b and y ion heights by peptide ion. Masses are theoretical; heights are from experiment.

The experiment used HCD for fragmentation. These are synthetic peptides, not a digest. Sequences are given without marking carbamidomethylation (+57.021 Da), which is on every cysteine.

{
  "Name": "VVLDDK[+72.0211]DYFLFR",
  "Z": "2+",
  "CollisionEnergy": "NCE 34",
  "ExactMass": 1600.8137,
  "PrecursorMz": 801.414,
  "msms": {"175.119": [348, "y1"], "199.144": [753, "b2"], "312.228": [27, "b3"], "322.187": [227, "y2"], "427.255": [25, "b4"], "435.271": [221, "y3"], "530.777": [22, "y7²⁺"], "582.340": [253, "y4"], "702.346": [13, "y10²⁺"], "745.403": [677, "y5"], "860.430": [561, "y6"], "1060.546": [469, "y7"], "1175.573": [610, "y8"], "1290.600": [999, "y9"], "1403.684": [969, "y10"], "1502.753": [44, "y11"]}
}

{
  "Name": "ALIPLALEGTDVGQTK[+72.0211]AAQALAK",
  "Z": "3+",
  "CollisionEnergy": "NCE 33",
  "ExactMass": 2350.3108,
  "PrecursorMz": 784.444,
  "msms": {"147.113": [287, "y1"], "185.128": [921, "b2"], "218.150": [344, "y2"], "298.213": [208, "b3"], "331.234": [185, "y3"], "395.265": [321, "b4"], "402.271": [285, "y4"], "436.764": [80, "y8²⁺"], "487.287": [98, "y9²⁺"], "508.349": [49, "b5"], "530.330": [251, "y5"], "579.386": [227, "b6"], "601.367": [561, "y6"], "672.404": [999, "y7"], "692.471": [57, "b7"], "821.513": [60, "b8"], "830.431": [13, "y16²⁺"], "872.520": [570, "y8"], "886.973": [13, "y17²⁺"], "911.501": [48, "b18²⁺"], "973.568": [633, "y9"], "1027.560": [92, "y20²⁺"], "1094.609": [53, "b11"], "1101.626": [94, "y10"], "1140.644": [113, "y22²⁺"], "1158.648": [521, "y11"], "1193.678": [44, "b12"], "1257.716": [121, "y12"], "1372.743": [84, "y13"], "1378.758": [15, "b14"], "1473.791": [40, "y14"], "1479.805": [12, "b15"], "1530.812": [146, "y15"], "1659.855": [77, "y16"], "1772.939": [27, "y17"], "1843.976": [19, "y18"]}
}

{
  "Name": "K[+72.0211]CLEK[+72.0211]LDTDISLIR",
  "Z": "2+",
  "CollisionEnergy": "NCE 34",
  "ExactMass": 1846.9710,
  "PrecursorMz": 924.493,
  "msms": {"175.119": [999, "y1"], "288.203": [486, "y2"], "488.319": [40, "y4"], "601.403": [40, "y5"], "817.478": [56, "y7"], "932.505": [79, "y8"], "1045.589": [71, "y9"], "1245.705": [116, "y10"], "1374.747": [99, "y11"], "1487.832": [75, "y12"], "1647.862": [117, "y13"]}
}

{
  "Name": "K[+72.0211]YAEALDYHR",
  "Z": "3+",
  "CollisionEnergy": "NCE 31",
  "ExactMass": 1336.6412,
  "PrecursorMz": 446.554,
  "msms": {"156.593": [79, "y2²⁺"], "175.119": [999, "y1"], "238.124": [143, "y3²⁺"], "295.638": [10, "y4²⁺"], "312.178": [177, "y2"], "352.180": [74, "y5²⁺"], "364.187": [59, "b2"], "387.698": [18, "y6²⁺"], "435.224": [85, "b3"], "452.220": [46, "y7²⁺"], "475.241": [182, "y3"], "487.738": [102, "y8²⁺"], "513.743": [4, "b8²⁺"], "564.266": [95, "b4"], "590.268": [311, "y4"], "635.304": [61, "b5"], "703.352": [134, "y5"], "774.389": [290, "y6"], "863.415": [16, "b7"], "903.432": [29, "y7"], "974.469": [42, "y8"]}
}

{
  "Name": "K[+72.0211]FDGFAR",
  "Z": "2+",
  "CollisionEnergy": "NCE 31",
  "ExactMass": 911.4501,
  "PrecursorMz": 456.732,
  "msms": {"175.119": [166, "y1"], "246.156": [77, "y2"], "283.140": [22, "y5²⁺"], "348.192": [47, "b2"], "356.674": [1, "y6²⁺"], "393.224": [62, "y3"], "450.246": [484, "y4"], "463.219": [67, "b3"], "520.240": [17, "b4"], "565.273": [999, "y5"], "712.341": [625, "y6"], "738.346": [2, "b6"]}
}

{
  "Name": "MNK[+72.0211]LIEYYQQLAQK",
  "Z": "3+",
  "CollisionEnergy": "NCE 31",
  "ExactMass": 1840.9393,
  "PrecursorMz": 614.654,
  "msms": {"147.113": [460, "y1"], "246.091": [110, "b2"], "275.171": [228, "y2"], "294.179": [5, "y5²⁺"], "346.208": [459, "y3"], "439.740": [39, "y7²⁺"], "446.207": [999, "b3"], "459.293": [268, "y4"], "482.744": [39, "b7²⁺"], "521.272": [59, "y8²⁺"], "559.291": [579, "b4"], "587.351": [419, "y5"], "672.375": [194, "b5"], "692.334": [93, "b10²⁺"], "715.410": [534, "y6"], "784.395": [170, "b12²⁺"], "801.417": [333, "b6"], "878.473": [569, "y7"], "964.481": [37, "b7"], "1041.536": [178, "y8"], "1170.579": [26, "y9"], "1383.661": [11, "b10"]}
}

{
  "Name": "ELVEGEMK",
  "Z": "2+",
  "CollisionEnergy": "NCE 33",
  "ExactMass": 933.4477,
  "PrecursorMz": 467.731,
  "msms": {"147.113": [361, "y1"], "243.134": [249, "b2"], "278.153": [793, "y2"], "346.668": [38, "y6²⁺"], "407.196": [56, "y3"], "464.217": [926, "y4"], "593.260": [999, "y5"], "657.309": [15, "b6"], "692.328": [706, "y6"], "805.412": [34, "y7"]}
}

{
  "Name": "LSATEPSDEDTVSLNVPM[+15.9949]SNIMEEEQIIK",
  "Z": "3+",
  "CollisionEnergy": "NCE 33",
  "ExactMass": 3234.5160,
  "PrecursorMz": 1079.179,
  "msms": {"147.113": [309, "y1"], "201.123": [567, "b2"], "260.197": [334, "y2"], "502.251": [842, "b5"], "888.467": [539, "y7"], "1019.508": [999, "y8"], "1132.592": [296, "y9"], "1333.667": [678, "y11"]}
}

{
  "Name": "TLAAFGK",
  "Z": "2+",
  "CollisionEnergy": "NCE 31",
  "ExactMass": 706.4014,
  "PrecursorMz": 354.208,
  "msms": {"147.113": [73, "y1"], "204.134": [262, "y2"], "215.139": [233, "b2"], "247.142": [4, "y5²⁺"], "286.176": [24, "b3"], "303.684": [25, "y6²⁺"], "351.203": [250, "y3"], "357.213": [6, "b4"], "422.240": [165, "y4"], "493.277": [999, "y5"], "606.361": [108, "y6"]}
}

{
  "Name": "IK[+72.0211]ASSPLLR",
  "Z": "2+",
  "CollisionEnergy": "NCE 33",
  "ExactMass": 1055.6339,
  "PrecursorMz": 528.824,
  "msms": {"175.119": [161, "y1"], "288.203": [31, "y2"], "314.207": [203, "b2"], "385.245": [75, "b3"], "401.287": [8, "y3"], "472.277": [70, "b4"], "472.282": [70, "y8²⁺"], "498.340": [69, "y4"], "585.372": [64, "y5"], "672.404": [286, "y6"], "743.441": [999, "y7"], "943.557": [185, "y8"]}
}